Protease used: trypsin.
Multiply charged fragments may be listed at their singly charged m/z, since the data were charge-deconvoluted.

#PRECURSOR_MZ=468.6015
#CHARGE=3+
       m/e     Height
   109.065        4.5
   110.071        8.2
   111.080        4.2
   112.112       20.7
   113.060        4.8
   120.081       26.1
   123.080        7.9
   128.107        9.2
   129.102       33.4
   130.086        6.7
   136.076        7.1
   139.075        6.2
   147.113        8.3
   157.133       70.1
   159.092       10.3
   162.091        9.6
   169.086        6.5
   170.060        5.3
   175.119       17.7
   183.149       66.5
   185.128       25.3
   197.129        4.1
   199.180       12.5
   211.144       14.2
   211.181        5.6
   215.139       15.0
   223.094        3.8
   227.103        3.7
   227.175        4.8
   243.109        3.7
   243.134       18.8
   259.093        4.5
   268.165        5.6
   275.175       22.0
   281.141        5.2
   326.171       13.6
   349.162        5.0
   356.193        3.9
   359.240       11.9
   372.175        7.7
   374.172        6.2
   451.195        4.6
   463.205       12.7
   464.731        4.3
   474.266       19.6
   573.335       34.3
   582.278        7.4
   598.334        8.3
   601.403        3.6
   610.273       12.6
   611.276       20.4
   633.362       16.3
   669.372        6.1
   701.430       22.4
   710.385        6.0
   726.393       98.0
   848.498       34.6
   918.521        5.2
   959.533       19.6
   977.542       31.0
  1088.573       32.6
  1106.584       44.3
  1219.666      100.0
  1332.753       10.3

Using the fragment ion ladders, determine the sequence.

The precursor is at m/z 468.6015, its charge is 3+, and its neutral mass is 1402.783 Da.

y series, C-terminal residue first, counted from water plus a proton (19.018):
y1 175.119: +156.101 = R
y3 359.240: +184.121 = a gap that fits A + L/I (order open)
y4 474.266: +115.026 = D
y5 573.335: +99.069 = V
y6 701.430: +128.095 = K
y7 848.498: +147.068 = F
y8 977.542: +129.044 = E
y9 1106.584: +129.042 = E
y10 1219.666: +113.082 = L/I
y11 1332.753: +113.087 = L/I
From the last y ion to the whole peptide (MH+): 71.04 = A

Together the steps give ALLEEFKVD(184.121 Da)R, with each open stretch written as its mass. Each L may be isoleucine.

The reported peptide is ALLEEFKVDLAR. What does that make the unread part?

184.121 Da is LA, whose residues add up to 184.121.
The whole peptide comes to 1402.782 Da, against 1402.783 measured.

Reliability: 99%
Matched peaks: 175.119 (y1) | 359.240 (y3) | 474.266 (y4) | 573.335 (y5) | 701.430 (y6) | 848.498 (y7) | 977.542 (y8) | 1106.584 (y9) | 1219.666 (y10) | 1332.753 (y11) | 185.128 (b2) | 959.533 (y8-18) | 1088.573 (y9-18) | 157.133 (a2) | 199.180 (internal LL-28) | 215.139 (internal LE-28) | 227.175 (internal LL) | 243.134 (internal LE) | 259.093 (internal EE) | 372.175 (internal LEE) | 120.081 (imm. F)